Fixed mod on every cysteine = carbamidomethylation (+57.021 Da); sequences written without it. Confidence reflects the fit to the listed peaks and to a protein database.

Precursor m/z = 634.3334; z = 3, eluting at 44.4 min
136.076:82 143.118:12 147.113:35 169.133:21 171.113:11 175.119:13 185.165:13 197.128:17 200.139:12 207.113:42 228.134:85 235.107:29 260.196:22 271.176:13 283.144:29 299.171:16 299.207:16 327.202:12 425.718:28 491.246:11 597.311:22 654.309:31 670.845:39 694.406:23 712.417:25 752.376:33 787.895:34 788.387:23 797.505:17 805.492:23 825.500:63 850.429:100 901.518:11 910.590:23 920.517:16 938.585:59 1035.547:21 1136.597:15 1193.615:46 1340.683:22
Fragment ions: immonium Y 136.08, internal GL-CO 143.12, y1 147.11, internal GL 171.11, a3 200.14, internal AY-CO 207.11, b3 228.13, internal AY 235.11, y2 260.20, a4 299.21, b4 327.20, y10^2+ 597.31, y11^2+ 670.85, y12^2+ 752.38, y13^2+ 787.90, y6 805.49, y7 920.52, y8 1035.55, y9 1136.60, y10 1193.62, y11 1340.68
Ranking:
#1 GGLVAYFGTN[Deamidated]DFREILK 99%
Mods: deamidation on N10
Calculated mass: 1899.9731 Da
Bond coverage: 11 of 16
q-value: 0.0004
Protein's organism: Coprothermobacter proteolyticus
Neutral mass: 1899.978 Da
Residues the ladder does not order: G1-L3, F12-I15

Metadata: Experimental condition: organism: SEM1b microbial consortium (Ruminiclostridium thermocellum, Coprothermobacter proteolyticus, Methanothermobacter thermautotrophicus and others); material: cells from culture; medium: spruce cellulose medium; time: 13 h. Digestion protease: trypsin. Which instrument and fragmentation? Q Exactive and HCD.